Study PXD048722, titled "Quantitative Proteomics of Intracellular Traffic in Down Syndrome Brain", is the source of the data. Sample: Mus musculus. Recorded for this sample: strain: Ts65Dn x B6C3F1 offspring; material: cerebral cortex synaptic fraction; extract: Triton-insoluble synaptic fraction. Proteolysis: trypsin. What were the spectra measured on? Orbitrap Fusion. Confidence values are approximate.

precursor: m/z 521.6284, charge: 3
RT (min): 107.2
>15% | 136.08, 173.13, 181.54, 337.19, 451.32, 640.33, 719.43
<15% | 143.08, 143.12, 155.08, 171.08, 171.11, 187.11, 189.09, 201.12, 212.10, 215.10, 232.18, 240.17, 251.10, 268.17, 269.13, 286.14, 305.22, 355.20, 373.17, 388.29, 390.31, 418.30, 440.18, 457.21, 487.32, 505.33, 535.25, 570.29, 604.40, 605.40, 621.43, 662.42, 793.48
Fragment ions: 451.32 [y1+ +K[+304.2071]]; 621.43 [y3+ +VA]; 793.48 [y5+ +GD]; 189.09 [b2+ +ST]; 457.21 [b5+ +NPG]; 570.29 [b6+ +I]; 505.33 [y2-NH3+]; 604.40 [y3-NH3+]; 719.43 [y4-NH3+]; 171.08 [b2-H2O+]; 440.18 [b5-NH3+]; 268.17 [PGI internal]; 269.13 [NPG internal]; 286.14 [IGD internal]; 355.20 [PGIS internal]; 373.17 [SIGD internal]; 305.22 [whole tag]
Candidate: STNPGISIGDVAK[+304.2071] [secure]
Modified residues: a TMTpro tag on K13
Elemental formula: C61[13C]7H116N16[15N]2O23
Theoretical neutral mass: 1561.8636 Da
Mass error: -0.2 ppm
Bond coverage: 6 of 12
Taxon: Mus musculus
Neutral mass: 1561.863 Da
Stretches of unproven order: S1-T2, N3-G5, S7-I8, G9-D10, V11-A12